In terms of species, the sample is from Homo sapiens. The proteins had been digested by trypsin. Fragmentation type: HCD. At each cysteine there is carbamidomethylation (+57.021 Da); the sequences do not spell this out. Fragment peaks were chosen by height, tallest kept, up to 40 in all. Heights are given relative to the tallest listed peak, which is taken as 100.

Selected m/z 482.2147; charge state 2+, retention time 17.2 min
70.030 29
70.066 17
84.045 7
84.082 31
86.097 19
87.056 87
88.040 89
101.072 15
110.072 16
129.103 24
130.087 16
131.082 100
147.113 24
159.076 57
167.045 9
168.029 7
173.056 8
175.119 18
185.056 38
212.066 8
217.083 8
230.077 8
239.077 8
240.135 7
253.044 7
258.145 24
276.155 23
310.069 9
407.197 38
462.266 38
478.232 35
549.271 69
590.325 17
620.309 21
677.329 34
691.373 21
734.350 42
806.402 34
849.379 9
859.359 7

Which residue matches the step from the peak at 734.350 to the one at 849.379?
The match is asparagine (N) with deamidation: gap 115.029, residue mass 115.027.

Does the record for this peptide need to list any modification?
Yes, the peptide has deamidation on N2.

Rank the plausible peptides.
- NN[+0.9840]GGAAAMEK, probability 0.98

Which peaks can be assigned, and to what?
- 147.113: y1
- 276.155: y2
- 407.197: y3
- 478.232: y4
- 549.271: y5
- 620.309: y6
- 677.329: y7
- 734.350: y8
- 849.379: y9
- 230.077: b2
- 129.103: y1-18
- 130.087: y1-17
- 258.145: y2-18
- 212.066: b2-18
- 87.056: a1
- 173.056: internal-N[+0.9840]G
- 84.045: immonium E-18
- 84.082: immonium K-17

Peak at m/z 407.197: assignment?
m/z: 407.197 | Ion: y3 | Description: the last 3 residues (MEK), charge 1+

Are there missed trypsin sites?
No missed sites.

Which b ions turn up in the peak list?
b2.

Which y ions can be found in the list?
y1, y2, y3, y4, y5, y6, y7, y8 and y9.